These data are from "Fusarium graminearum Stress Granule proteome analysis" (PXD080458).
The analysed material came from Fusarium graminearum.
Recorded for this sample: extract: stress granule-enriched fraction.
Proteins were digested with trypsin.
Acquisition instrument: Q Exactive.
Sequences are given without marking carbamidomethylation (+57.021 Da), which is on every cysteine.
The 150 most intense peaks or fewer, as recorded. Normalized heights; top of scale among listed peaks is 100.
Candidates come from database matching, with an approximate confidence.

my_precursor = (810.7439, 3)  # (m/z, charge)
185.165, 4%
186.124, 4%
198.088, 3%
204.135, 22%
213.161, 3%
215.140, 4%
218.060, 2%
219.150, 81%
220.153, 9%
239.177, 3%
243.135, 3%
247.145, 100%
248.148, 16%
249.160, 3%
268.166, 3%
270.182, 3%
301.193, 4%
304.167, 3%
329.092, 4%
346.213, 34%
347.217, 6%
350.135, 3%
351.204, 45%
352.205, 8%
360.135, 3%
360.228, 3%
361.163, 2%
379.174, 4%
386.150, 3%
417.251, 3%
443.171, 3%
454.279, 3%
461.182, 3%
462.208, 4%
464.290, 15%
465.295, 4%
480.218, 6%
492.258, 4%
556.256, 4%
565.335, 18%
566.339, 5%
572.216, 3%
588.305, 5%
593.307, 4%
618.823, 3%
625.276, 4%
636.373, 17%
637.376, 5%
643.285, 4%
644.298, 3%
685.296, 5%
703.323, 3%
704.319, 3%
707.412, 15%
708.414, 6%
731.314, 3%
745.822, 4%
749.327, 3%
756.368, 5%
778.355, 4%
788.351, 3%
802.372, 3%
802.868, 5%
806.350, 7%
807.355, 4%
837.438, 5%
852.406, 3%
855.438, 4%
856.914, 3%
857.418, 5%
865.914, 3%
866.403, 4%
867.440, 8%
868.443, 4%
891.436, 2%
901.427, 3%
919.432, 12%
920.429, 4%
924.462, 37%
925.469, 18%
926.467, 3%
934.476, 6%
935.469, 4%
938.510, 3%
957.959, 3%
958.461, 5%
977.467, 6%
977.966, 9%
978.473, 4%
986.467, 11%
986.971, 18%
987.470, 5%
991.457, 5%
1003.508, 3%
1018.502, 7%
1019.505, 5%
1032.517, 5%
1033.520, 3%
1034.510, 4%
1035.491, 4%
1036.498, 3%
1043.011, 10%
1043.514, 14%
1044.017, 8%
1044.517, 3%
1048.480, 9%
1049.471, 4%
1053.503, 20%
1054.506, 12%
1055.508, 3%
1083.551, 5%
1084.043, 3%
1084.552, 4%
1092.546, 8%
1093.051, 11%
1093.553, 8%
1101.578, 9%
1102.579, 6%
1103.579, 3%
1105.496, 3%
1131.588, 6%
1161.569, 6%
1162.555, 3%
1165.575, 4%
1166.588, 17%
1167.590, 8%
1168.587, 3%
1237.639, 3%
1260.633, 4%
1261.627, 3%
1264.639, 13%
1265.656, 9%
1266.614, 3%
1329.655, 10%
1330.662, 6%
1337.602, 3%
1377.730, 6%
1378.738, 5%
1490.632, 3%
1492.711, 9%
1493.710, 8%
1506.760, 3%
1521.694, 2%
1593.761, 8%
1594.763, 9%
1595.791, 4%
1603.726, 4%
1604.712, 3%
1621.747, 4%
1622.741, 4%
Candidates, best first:
#1 VFVLGPSHTYYLEGCAATIFGK [0.99]
Chemical formula: C114H168N26O31S; Calculated mass: 2429.2090 Da; Precursor mass error: +0.4 ppm; Species: Gibberella zeae; Observed mass: 2429.210 Da
Peaks accounted for: 185.17 [VL-CO internal]; 186.12 [y2-H2O]; 204.14 [y2]; 213.16 [VL internal]; 215.14 [TI internal]; 218.06 [GC internal]; 219.15 [a2]; 220.15 [a2 isotope]; 243.14 [LE internal]; 247.15 [b2]; 248.15 [b2 isotope]; 268.17 [LGP internal]; 270.18 [VLG internal]; 346.21 [b3]; 347.22 [b3 isotope]; 351.20 [y3]; 352.21 [y3 isotope]; 360.14 [GCAA internal]; 360.23 [FVL internal]; 379.17 [GPSH internal]; 417.25 [FVLG internal]; 464.29 [y4]; 465.30 [y4 isotope]; 565.34 [y5]; 566.34 [y5 isotope]; 636.37 [y6]; 637.38 [y6 isotope]; 707.41 [y7]; 708.41 [y7 isotope]; 749.33 [PSHTYY internal]; 856.91 [y15-H2O 2+]; 857.42 [y15-H2O 2+ isotope]; 865.91 [y15 2+]; 867.44 [y8]; 868.44 [y8 isotope]; 924.46 [y9]; 925.47 [y9 isotope]; 926.47 [y9 2nd isotope]; 938.51 [b9]; 957.96 [y17 2+]; 958.46 [y17 2+ isotope]; 977.47 [y18-H2O 2+]; 977.97 [y18-H2O 2+ isotope]; 978.47 [y18-H2O 2+ 2nd isotope]; 986.47 [y18 2+]; 986.97 [y18 2+ isotope]; 987.47 [y18 2+ 2nd isotope]; 1035.49 [y10-H2O]; 1036.50 [y10-H2O isotope]; 1043.01 [y19 2+]; 1043.51 [y19 2+ isotope]; 1044.02 [y19 2+ 2nd isotope]; 1044.52 [y19 2+ 3rd isotope]; 1053.50 [y10]; 1054.51 [y10 isotope]; 1055.51 [y10 2nd isotope]; 1092.55 [y20 2+]; 1093.05 [y20 2+ isotope]; 1093.55 [y20 2+ 2nd isotope]; 1101.58 [b10]; 1102.58 [b10 isotope]; 1103.58 [b10 2nd isotope]; 1166.59 [y11]; 1167.59 [y11 isotope]; 1168.59 [y11 2nd isotope]; 1264.64 [b11]; 1329.66 [y12]; 1330.66 [y12 isotope]; 1377.73 [b12]; 1378.74 [b12 isotope]; 1492.71 [y13]; 1493.71 [y13 isotope]; 1506.76 [b13]; 1593.76 [y14]; 1594.76 [y14 isotope]